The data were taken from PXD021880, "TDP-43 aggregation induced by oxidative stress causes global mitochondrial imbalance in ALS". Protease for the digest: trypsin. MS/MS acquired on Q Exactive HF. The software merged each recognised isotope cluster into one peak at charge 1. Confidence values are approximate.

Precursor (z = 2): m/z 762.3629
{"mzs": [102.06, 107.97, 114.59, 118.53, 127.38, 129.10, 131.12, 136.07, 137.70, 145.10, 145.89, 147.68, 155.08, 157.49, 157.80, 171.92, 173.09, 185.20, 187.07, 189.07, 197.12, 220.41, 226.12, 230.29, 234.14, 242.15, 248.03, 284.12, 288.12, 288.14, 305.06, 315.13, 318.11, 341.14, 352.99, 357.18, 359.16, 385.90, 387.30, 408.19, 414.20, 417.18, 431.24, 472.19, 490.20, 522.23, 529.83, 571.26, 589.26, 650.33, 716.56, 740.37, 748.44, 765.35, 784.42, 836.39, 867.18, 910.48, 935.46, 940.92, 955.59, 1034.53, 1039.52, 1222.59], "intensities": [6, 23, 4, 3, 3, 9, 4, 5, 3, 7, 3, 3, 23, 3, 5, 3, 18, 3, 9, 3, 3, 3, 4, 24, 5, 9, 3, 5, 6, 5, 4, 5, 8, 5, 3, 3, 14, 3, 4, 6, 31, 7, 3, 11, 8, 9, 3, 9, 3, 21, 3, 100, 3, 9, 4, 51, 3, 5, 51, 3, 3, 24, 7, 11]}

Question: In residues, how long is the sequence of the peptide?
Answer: The peptide has 14 residues.

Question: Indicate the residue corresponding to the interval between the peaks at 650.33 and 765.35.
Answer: With a residue mass of 115.03, aspartate (D) matches the gap of 115.02.

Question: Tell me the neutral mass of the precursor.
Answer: (m/z − 1.00728) × 2 = 1522.711 Da.

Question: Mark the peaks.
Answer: 234.14: y2+ +SK, 408.19: y3+ +C[Propionamide], 522.23: y4+ +N, 650.33: y5+ +K, 765.35: y6+ +D, 836.39: y7+ +A, 935.46: y8+ +V, 1034.53: y9+ +V, 1222.59: y11+ +GM, 173.09: b2+ +AT, 359.16: b4+ +EG, 490.20: b5+ +M, 589.26: b6+ +V, 129.10: y1-H2O+, 155.08: b2-H2O+, 284.12: b3-H2O+, 341.14: b4-H2O+, 472.19: b5-H2O+, 571.26: b6-H2O+, 145.10: a2+, 187.07: internal EG, 189.07: internal GM, 288.12: internal TEG, 288.14: internal GMV, 318.11: internal EGM, 417.18: internal EGMV, 102.06: Imm-E

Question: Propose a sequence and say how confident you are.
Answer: ATEGMVVADKNC[Propionamide]SK
Reliability: good

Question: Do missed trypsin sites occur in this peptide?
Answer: 1 missed: after K10.